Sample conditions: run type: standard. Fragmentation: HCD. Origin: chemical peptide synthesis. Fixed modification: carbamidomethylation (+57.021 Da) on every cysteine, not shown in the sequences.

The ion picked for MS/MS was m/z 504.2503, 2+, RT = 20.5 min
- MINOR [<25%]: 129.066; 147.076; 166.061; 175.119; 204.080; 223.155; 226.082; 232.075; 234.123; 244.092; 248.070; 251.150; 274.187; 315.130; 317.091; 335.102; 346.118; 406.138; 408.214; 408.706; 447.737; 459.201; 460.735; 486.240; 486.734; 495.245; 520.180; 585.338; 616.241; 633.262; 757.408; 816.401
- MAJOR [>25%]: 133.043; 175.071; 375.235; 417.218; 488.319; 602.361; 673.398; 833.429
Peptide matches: {"SSCANITVR": "very strong, 99%"}
Monoisotopic mass: 1006.4866 Da | Precursor error: -0.5 ppm | Share of listed intensity explained: 89% | Observed mass: 1006.486 Da | Residues whose order the peaks leave open: none
Peak labels: {"y6+": 673.398, "y7++": 417.218, "y5+": 602.361, "y7+": 833.429, "y3+": 375.235, "imm(C(cam))": 133.043, "b2+": 175.071, "y4+": 488.319, "b3-H2O+": 317.091, "parent-H2O++": 495.245, "a2+": 147.076, "y1+": 175.119, "y7-NH3++": 408.706, "y8++": 460.735, "b3+": 335.102, "y7-H2O++": 408.214, "y2+": 274.187, "internal CA": 232.075, "internal CA-CO": 204.080, "internal SC": 248.070, "internal CAN": 346.118, "b4+": 406.138, "b6+": 633.262, "b6-NH3+": 616.241, "b5+": 520.180, "y7-NH3+": 816.401, "internal CANI": 459.201, "y5-NH3+": 585.338}